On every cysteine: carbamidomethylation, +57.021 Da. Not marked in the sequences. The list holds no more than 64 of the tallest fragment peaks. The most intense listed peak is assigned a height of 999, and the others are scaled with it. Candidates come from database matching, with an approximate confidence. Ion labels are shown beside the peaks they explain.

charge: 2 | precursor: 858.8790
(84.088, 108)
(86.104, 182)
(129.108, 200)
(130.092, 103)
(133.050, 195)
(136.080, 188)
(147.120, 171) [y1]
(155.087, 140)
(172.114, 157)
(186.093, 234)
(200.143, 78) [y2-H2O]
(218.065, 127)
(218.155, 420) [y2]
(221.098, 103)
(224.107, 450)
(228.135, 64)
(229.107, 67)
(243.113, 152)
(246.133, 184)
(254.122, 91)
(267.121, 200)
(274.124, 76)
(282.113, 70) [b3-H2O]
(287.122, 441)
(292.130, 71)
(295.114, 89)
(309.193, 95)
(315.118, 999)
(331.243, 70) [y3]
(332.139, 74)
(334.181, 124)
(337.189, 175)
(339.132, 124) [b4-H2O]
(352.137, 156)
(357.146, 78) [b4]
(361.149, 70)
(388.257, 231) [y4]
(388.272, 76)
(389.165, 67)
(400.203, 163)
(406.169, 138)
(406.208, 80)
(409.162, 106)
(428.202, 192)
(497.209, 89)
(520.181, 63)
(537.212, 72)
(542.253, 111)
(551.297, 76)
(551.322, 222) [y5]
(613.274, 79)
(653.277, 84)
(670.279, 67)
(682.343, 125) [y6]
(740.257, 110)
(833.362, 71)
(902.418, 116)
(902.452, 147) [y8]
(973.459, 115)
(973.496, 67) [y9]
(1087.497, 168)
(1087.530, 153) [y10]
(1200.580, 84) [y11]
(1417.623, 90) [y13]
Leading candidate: DSPGCINAGYMYGIAK
P(correct): 99%
Other possibilities: n/a
Modifications: only the fixed ones; Formula: C74H113N19O24S2; Theoretical neutral mass: 1715.7647 Da; Precursor mass error: -12.4 ppm; Species: Helicobacter pylori; Observed mass: 1715.743 Da; Order taken from the database: D1-P3, G9-Y10

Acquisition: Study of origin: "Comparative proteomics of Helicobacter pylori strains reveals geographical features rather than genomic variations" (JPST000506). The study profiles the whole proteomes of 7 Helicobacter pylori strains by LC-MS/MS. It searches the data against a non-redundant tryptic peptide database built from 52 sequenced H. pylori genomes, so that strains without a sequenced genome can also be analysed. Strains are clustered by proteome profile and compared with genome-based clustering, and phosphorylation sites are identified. Sample conditions: organism: Helicobacter pylori. The digesting enzyme was trypsin.